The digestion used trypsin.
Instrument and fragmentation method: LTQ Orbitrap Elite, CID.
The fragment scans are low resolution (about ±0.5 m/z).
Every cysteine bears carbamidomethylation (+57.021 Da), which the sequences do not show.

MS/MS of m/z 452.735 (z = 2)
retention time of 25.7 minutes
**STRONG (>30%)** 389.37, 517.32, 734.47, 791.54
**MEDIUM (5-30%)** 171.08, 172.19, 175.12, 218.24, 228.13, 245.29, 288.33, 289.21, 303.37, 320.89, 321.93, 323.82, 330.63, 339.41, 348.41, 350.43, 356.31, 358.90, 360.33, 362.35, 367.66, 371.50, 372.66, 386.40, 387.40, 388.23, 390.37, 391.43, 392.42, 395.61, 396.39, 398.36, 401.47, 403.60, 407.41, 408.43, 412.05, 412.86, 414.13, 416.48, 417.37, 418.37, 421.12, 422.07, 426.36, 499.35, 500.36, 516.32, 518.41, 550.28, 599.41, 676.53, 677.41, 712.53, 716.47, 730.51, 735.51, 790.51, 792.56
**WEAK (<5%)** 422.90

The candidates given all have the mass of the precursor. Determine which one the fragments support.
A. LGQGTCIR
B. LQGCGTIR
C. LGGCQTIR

C, namely LGGCQTIR.

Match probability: 0.99
Peaks accounted for: {"b2+": 171.08, "y1+": 175.12, "b3+": 228.13, "y2+": 288.33, "y5++": 339.41, "y3+": 389.37, "y3+ 13C": 390.37, "y7++": 396.39, "b5-NH3+ or y4-H2O+": 499.35, "b5+": 516.32, "y4+": 517.32, "y4+ 13C": 518.41, "b6-H2O+": 599.41, "y5+": 677.41, "b7-H2O+": 712.53, "y6-H2O+": 716.47, "b7+": 730.51, "y6+": 734.47, "y6+ 13C": 735.51, "y7+": 791.54, "y7+ 13C": 792.56}